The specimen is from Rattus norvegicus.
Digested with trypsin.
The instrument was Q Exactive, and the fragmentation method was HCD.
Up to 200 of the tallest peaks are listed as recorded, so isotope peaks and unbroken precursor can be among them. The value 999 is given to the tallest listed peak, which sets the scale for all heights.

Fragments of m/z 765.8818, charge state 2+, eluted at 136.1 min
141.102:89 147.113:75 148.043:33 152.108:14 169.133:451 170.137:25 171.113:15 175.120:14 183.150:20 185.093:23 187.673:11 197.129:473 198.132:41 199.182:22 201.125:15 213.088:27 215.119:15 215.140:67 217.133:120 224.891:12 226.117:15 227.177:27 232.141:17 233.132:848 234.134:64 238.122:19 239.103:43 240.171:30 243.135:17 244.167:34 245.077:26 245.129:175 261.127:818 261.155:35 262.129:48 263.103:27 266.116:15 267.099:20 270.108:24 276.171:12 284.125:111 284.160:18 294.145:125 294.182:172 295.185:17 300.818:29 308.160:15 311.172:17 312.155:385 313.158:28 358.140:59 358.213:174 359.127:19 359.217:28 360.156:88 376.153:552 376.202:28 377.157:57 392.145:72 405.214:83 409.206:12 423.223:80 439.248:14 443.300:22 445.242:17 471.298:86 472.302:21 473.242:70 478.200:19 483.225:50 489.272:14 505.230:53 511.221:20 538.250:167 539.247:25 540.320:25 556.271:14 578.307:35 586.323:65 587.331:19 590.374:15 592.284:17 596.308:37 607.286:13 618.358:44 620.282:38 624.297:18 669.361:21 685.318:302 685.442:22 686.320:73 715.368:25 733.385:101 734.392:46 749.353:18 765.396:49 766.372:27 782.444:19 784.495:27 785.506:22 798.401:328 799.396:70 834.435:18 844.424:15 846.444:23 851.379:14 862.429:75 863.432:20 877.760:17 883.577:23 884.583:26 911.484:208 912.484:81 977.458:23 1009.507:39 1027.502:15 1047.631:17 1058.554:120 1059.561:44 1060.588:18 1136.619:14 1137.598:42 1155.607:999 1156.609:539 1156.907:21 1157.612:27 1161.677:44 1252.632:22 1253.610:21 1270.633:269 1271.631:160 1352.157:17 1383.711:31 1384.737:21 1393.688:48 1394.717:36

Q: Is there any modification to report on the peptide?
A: Yes, as follows: oxidation on M1.

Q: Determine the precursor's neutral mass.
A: 1529.749 Da, found by subtracting 1.00728 from the m/z and multiplying the difference by 2.

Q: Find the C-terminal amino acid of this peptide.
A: Lysine (K).

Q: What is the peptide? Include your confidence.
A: M(+15.99)LDPFLLFDEFK [confident, 99%]

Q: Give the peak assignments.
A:
m/z 147.113: y1
m/z 294.182: y2
m/z 423.223: y3
m/z 538.250: y4
m/z 685.318: y5
m/z 798.401: y6
m/z 911.484: y7
m/z 1058.554: y8
m/z 1155.607: y9
m/z 578.307: y9(2+)
m/z 1270.633: y10
m/z 1383.711: y11
m/z 261.127: b2
m/z 376.153: b3
m/z 846.444: b7
m/z 276.171: y2-H2O
m/z 405.214: y3-H2O
m/z 1137.598: y9-H2O
m/z 1252.632: y10-H2O
m/z 1253.610: y10-NH3
m/z 197.129: b2-CH4SO
m/z 312.155: b3-CH4SO
m/z 358.140: b3-H2O
m/z 409.206: b4-CH4SO
m/z 669.361: b6-CH4SO
m/z 782.444: b7-CH4SO
m/z 233.132: a2
m/z 185.093: int DP-CO
m/z 199.182: int LL-CO
m/z 213.088: int DP
m/z 217.133: int PF-CO
m/z 227.177: int LL
m/z 245.077: int DE
m/z 245.129: int PF
m/z 263.103: int FD
m/z 358.213: int PFL
m/z 360.156: int DPF
m/z 392.145: int FDE
m/z 471.298: int PFLL
m/z 473.242: int LDPF
m/z 489.272: int LLFD
m/z 505.230: int LFDE
m/z 198.132: b2-CH4SO iso1
m/z 234.134: a2 iso1
m/z 262.129: b2 iso1
m/z 295.185: y2 iso1
m/z 313.158: b3-CH4SO iso1
m/z 359.217: int PFL iso1
m/z 377.157: b3 iso1
m/z 472.302: int PFLL iso1
m/z 686.320: y5 iso1
m/z 912.484: y7 iso1
m/z 1059.561: y8 iso1
m/z 1156.609: y9 iso1
m/z 1157.612: y9 iso2
m/z 1271.631: y10 iso1

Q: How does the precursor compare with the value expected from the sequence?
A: The calculated m/z equals 765.8811; accordingly, the error equals +0.9 ppm.

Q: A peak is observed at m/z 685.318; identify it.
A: The signal at m/z 685.318 is annotated y5: the last 5 residues (FDEFK), charge 1+.